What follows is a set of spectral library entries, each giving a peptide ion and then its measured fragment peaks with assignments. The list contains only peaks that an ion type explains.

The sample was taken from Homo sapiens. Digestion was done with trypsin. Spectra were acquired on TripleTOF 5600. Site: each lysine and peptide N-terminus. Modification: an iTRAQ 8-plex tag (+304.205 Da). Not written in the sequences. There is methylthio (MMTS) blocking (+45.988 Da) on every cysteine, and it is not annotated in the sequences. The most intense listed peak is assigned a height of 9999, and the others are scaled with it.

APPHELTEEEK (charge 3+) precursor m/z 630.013
376.249; 9999 = b1
836.463; 2085 = b5
110.073; 1802 = imm H
451.320; 1662 = y1
473.302; 1420 = b2
707.406; 1372 = b4
305.213; 997 = cleaved tag
580.353; 954 = y2
939.484; 934 = y5
709.404; 931 = y3
838.445; 779 = y4
475.275; 735 = b6++
1032.574; 548 = b7-H2O
215.137; 466 = int(LT)
719.357; 465 = b10++
364.163; 399 = int(PHE)
Confidence: near certain

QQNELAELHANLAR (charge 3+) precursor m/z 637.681
433.272; 9999 = b1
544.324; 8942 = y5
110.071; 8864 = imm H
804.414; 7164 = b4
175.118; 4130 = y1
1117.591; 3907 = b7
561.325; 3539 = b2
675.361; 3245 = b3
681.388; 2670 = y6
112.086; 2360 = imm R-NH3
341.195; 2360 = y6++
988.538; 2360 = b6
229.126; 1858 = y2-NH3
246.152; 1475 = y2
794.474; 1214 = y7
Confidence: near certain

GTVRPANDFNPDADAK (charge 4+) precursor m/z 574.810
558.309; 9999 = b8++
522.352; 7440 = y2
451.323; 6867 = y1
1376.725; 5749 = b10
1262.698; 3593 = b9
637.391; 3354 = y3
305.214; 2635 = cleaved tag
708.424; 2395 = y4
399.153; 1798 = int(PDAD)
823.430; 1465 = y5
701.420; 1437 = b4-NH3
491.782; 958 = b7-H2O++
500.792; 958 = b7++
1571.800; 958 = b12-NH3
Confidence: near certain

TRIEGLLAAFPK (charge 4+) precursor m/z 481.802
548.372; 9999 = y2
1087.683; 8295 = b7
1158.715; 7270 = b8
451.313; 6435 = y1
615.380; 4099 = b9++
487.802; 2876 = b6++
974.587; 2732 = b6
861.516; 1517 = b5
305.212; 1350 = cleaved tag
1070.652; 674 = b7-NH3
1229.754; 609 = b9
348.225; 506 = y3++
570.854; 506 = b8-H2O++
1130.718; 506 = a8
833.515; 337 = a5
Confidence: near certain

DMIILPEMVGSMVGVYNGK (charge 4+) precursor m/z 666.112
664.361; 9999 = b3
551.274; 8529 = b2
777.444; 8022 = b4
420.237; 5673 = b1
136.076; 5039 = imm Y
890.527; 4306 = b5
508.336; 3679 = y2
622.382; 3432 = y3
358.143; 2822 = int(PEM)
636.368; 2091 = a3
451.311; 1827 = y1
941.531; 1139 = y6
104.052; 1080 = imm M
605.352; 911 = y3-NH3
305.211; 910 = cleaved tag
523.282; 825 = a2
514.229; 622 = int(PEMVG)
924.495; 475 = y6-NH3
261.091; 435 = int(EM)
749.444; 435 = a4
Confidence: near certain